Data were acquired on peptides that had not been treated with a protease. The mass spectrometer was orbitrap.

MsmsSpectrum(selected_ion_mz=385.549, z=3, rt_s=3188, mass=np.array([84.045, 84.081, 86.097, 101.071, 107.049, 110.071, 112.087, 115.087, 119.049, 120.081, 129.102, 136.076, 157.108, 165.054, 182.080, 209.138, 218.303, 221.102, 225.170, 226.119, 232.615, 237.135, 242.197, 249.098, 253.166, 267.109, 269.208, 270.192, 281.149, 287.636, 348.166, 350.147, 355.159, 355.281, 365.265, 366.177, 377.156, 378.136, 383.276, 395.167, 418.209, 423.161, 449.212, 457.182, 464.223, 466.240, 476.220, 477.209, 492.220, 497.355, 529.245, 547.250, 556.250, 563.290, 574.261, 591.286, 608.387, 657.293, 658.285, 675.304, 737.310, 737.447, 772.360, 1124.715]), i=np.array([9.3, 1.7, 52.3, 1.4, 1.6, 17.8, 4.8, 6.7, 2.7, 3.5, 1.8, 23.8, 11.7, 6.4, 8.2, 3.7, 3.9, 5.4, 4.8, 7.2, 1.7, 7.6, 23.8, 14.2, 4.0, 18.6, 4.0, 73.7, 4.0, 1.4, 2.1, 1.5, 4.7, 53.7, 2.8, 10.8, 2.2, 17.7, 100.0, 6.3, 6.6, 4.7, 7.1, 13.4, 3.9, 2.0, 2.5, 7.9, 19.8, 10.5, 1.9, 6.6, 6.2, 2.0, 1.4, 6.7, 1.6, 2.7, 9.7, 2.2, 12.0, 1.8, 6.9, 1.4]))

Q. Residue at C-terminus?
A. Y, that is, tyrosine.

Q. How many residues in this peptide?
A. The peptide has 9 residues.

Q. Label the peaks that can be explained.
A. 383.276 (b3); 270.192 (b2); 355.281 (a3); 86.097 (L/I immonium); 136.076 (Y immonium); 242.197 (a2); 492.220 (PQEH internal); 267.109 (EH internal); 110.071 (H immonium); 249.098 (EH-H2O internal); 366.177 (EHV internal); 658.285 (y5-NH3); 84.045 (E-H2O immonium); 182.080 (y1); 237.135 (HV internal); 226.119 (PQ internal); 772.360 (y6); 591.286 (PQEHV internal); 547.250 (y4); 418.209 (y3); 395.167 (QEH internal); 112.087 (R-NH3 immonium); 355.159 (PQE internal); 281.149 (y2); 253.166 (b2-NH3); 209.138 (HV-CO internal); 365.265 (b3-H2O); 657.293 (y5-H2O); 675.304 (y5); 377.156 (QEH-H2O internal); 348.166 (EHV-H2O internal); 608.387 (b5); 101.071 (Q immonium)

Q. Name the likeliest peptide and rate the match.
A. RLLPQEHVY
Certainty: 0.99
Competing matches: none in contention

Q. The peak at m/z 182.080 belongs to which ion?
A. m/z 182.080 is labelled y1, which refers to the last residue (Y), charge 1+.

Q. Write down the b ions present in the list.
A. b2, b3 and b5.

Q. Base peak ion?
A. The ion b3 gives the peak at m/z 383.276; it corresponds to the first 3 residues (RLL), charge 1+.

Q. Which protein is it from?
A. BBSome complex member BBS5 (BBS5, Q8N3I7), residues 153 to 161.